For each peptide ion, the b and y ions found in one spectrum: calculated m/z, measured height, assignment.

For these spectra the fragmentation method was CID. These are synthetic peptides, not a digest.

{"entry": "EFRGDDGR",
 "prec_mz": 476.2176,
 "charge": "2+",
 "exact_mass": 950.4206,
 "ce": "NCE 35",
 "data": [[175.119, 151, "y1"], [231.601, 61, "y4^2"], [232.140, 620, "y2"], [245.624, 45, "b4^2"], [260.112, 182, "y5^2"], [277.118, 30, "b2"], [303.138, 45, "b5^2"], [338.162, 61, "y6^2"], [347.167, 272, "y3"], [360.651, 999, "b6^2"], [389.162, 91, "b7^2"], [411.696, 908, "y7^2"], [433.219, 212, "b3"], [462.194, 318, "y4"], [490.241, 45, "b4"], [519.216, 106, "y5"], [605.268, 288, "b5"], [675.317, 61, "y6"], [720.295, 863, "b6"], [777.316, 76, "b7"], [822.385, 76, "y7"]]}

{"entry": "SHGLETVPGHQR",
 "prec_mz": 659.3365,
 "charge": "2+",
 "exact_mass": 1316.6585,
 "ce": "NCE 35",
 "data": [[225.098, 100, "b2"], [282.120, 60, "b3"], [303.178, 20, "y2"], [395.204, 60, "b4"], [440.236, 10, "y3"], [497.258, 30, "y4"], [524.246, 130, "b5"], [547.291, 100, "y10^2"], [594.311, 999, "y5"], [615.821, 60, "y11^2"], [625.294, 70, "b6"], [693.379, 100, "y6"], [724.362, 390, "b7"], [794.427, 220, "y7"], [821.415, 10, "b8"], [923.469, 200, "y8"], [1015.496, 30, "b10"], [1036.553, 70, "y9"], [1093.575, 350, "y10"], [1143.554, 30, "b11"]]}

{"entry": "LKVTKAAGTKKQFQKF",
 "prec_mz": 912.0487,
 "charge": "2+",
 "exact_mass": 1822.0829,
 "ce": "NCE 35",
 "data": [[294.181, 20, "y2"], [341.255, 20, "b3"], [442.302, 20, "b4"], [569.308, 30, "y4"], [570.397, 50, "b5"], [641.434, 50, "b6"], [697.367, 40, "y5"], [701.432, 30, "b13^2"], [712.472, 70, "b7"], [741.925, 90, "y13^2"], [765.462, 260, "b14^2"], [769.493, 30, "b8"], [791.459, 90, "y14^2"], [825.462, 110, "y6"], [829.509, 999, "b15^2"], [855.507, 30, "y15^2"], [870.541, 60, "b9"], [953.557, 40, "y7"], [998.636, 70, "b10"], [1054.604, 20, "y8"], [1111.626, 140, "y9"], [1126.731, 80, "b11"], [1182.663, 100, "y10"], [1253.700, 140, "y11"], [1254.789, 120, "b12"], [1381.795, 20, "y12"], [1401.858, 70, "b13"], [1482.843, 30, "y13"], [1529.916, 50, "b14"], [1581.911, 10, "y14"]]}

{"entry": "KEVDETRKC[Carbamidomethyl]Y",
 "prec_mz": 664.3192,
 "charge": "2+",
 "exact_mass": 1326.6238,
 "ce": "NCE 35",
 "data": [[258.145, 80, "b2"], [301.145, 20, "b5^2"], [342.112, 220, "y2"], [357.213, 130, "b3"], [428.703, 40, "y6^2"], [429.719, 20, "b7^2"], [470.207, 70, "y3"], [472.240, 699, "b4"], [486.216, 110, "y7^2"], [493.767, 100, "b8^2"], [535.750, 629, "y8^2"], [573.782, 559, "b9^2"], [600.272, 949, "y9^2"], [601.283, 200, "b5"], [626.308, 160, "y4"], [727.356, 450, "y5"], [856.398, 999, "y6"], [858.432, 280, "b7"], [971.425, 689, "y7"], [986.527, 250, "b8"], [1070.494, 779, "y8"], [1199.536, 380, "y9"]]}

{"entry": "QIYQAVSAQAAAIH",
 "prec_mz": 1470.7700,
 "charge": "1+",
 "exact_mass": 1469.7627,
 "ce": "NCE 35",
 "data": [[482.272, 131, "y5"], [610.331, 82, "y6"], [681.368, 180, "y7"], [703.377, 197, "b6"], [768.400, 344, "y8"], [861.446, 98, "b8"], [867.468, 115, "y9"], [938.505, 115, "y10"], [989.505, 131, "b9"], [1060.542, 180, "b10"], [1066.564, 49, "y11"], [1131.579, 426, "b11"], [1202.616, 868, "b12"], [1229.627, 213, "y12"], [1315.700, 999, "b13"], [1342.711, 33, "y13"]]}